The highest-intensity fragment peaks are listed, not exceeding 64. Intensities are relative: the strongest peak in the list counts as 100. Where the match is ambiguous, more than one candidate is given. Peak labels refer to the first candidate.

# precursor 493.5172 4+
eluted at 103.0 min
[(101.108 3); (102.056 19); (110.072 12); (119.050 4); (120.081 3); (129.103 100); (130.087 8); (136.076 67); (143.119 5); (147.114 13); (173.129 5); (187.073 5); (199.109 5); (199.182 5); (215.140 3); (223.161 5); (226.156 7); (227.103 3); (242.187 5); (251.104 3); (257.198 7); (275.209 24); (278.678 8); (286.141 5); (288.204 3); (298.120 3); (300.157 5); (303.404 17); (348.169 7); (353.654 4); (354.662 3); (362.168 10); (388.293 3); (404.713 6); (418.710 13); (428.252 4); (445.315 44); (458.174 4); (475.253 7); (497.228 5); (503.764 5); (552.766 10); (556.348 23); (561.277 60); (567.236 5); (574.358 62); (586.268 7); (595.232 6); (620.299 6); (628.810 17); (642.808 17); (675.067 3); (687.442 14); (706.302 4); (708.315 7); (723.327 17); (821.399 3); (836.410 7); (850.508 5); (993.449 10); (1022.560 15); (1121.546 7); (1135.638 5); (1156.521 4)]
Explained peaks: 147.114 (y1), 275.209 (y2), 388.293 (y3), 445.315 (y4), 223.161 (y4^2), 574.358 (y5), 687.442 (y6), 850.508 (y7), 1022.560 (y9), 1135.638 (y10), 226.156 (b2), 586.268 (b5), 723.327 (b6), 362.168 (b6^2), 836.410 (b7), 418.710 (b7^2), 475.253 (b8^2), 503.764 (b9^2), 1121.546 (b10), 561.277 (b10^2), 642.808 (b11^2), 129.103 (y1-H2O), 130.087 (y1-NH3), 257.198 (y2-H2O), 556.348 (y5-H2O), 278.678 (y5-H2O^2), 706.302 (b6-NH3), 353.654 (b6-NH3^2), 552.766 (b10-NH3^2), 101.108 (a1), 187.073 (int(EG)), 199.109 (int(PE-CO)), 227.103 (int(PE)), 242.187 (int(IK)), 286.141 (int(LGD)), 300.157 (int(LEG)), 428.252 (int(EGIK)), 458.174 (int(PEAC(+57.02))), 595.232 (int(PEAC(+57.02)H)), 708.315 (int(PEAC(+57.02)HL)), 102.056 (imm(E)), 110.072 (imm(H)), 136.076 (imm(Y))
Putative IDs:
#1 KPEAC(+57.02)HLLGDYLEGIKK | secure
Monoisotopic mass: 1970.0295 Da
Precursor error: +5.1 ppm
Share of listed intensity explained: 85%
Bond coverage: 13 of 16
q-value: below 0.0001
Protein: Cytochrome c oxidase assembly factor 7 homolog (Coa7, Q9W5N0)
Protein's organism: Drosophila melanogaster
Measured neutral mass: 1970.040 Da

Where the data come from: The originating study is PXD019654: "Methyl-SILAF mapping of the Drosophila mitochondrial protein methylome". The sample was sourced from Drosophila melanogaster. The peptides result from digestion with trypsin. Fragmentation was carried out by HCD.